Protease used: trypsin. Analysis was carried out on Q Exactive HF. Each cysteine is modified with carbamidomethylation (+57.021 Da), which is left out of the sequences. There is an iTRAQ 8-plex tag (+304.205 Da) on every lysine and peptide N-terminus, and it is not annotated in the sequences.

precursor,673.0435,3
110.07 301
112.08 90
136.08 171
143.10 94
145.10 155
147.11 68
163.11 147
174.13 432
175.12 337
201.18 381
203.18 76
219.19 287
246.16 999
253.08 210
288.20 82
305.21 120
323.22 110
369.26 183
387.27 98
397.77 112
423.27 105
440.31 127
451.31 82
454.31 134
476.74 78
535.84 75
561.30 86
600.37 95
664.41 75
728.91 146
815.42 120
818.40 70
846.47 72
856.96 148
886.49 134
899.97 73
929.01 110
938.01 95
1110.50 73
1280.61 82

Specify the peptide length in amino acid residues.
12 residues.

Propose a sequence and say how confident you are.
KGLYEQELSDAR - 99%

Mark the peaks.
246.16: y2
175.12: y1
369.26: b1^2
136.08: immonium Y
728.91: b7^2
454.31: b3^2
886.49: b10^2
397.77: b2^2
600.37: b5^2
561.30: y5
1280.61: y11
535.84: b4^2
1110.50: y9
818.40: y7

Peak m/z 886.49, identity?
The ion b10^2 accounts for m/z 886.49: the first 10 residues (KGLYEQELSD), charge 2+.

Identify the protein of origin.
Putative lamin Dm0 (C7M84_017498, A0A3R7M1D2), residues 99 to 110.

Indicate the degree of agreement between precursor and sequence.
m/z calculated: 673.0440. Resulting error: -0.7 ppm.